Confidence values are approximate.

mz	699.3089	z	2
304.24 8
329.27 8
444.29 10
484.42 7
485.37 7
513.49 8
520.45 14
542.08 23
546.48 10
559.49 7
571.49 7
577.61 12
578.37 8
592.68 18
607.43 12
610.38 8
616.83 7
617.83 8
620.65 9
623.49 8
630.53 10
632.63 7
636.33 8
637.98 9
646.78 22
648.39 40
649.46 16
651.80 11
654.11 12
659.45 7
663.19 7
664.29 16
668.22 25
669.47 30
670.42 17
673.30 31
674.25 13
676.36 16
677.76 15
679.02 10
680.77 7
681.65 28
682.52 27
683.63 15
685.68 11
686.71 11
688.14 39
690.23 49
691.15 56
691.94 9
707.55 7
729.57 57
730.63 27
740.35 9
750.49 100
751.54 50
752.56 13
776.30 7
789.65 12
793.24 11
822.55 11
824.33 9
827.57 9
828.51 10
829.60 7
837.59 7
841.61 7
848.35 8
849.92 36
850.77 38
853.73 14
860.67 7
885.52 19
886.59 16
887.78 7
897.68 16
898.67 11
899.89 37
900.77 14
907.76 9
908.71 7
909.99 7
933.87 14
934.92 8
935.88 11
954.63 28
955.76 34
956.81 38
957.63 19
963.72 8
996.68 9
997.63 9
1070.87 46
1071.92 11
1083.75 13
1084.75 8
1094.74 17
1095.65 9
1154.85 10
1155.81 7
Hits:
- WGAEGFPFSDER | almost certain
Chemical formula: C64H84N16O20; Calculated mass: 1396.6048 Da; Precursor neutral mass: 1396.603 Da; Residues the ladder does not order: W1-A3, P7-D10, E11-R12
Peak annotations: 304.24: y2; 750.49: y6; 897.68: y7; 954.63: y8; 1083.75: y9; 444.29: b4; 648.39: b6; 1094.74: b10; 636.33: y5-17; 690.23: precursor-18(2+); 649.46: b6+i; 751.54: y6+i; 898.67: y7+i; 1084.75: y9+i; 1095.65: b10+i

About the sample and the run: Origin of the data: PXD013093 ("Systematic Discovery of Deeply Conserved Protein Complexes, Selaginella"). Source species: Selaginella moellendorffii. The sample: run type: fraction series; material: green tissue; extract: native protein extract, size exclusion chromatography; fraction: SEC fraction 05. Peptides were produced with trypsin as the protease. The mass spectrometer used for acquisition was Orbitrap Fusion Lumos. Fragment masses are of low resolution, good to about 0.5 m/z.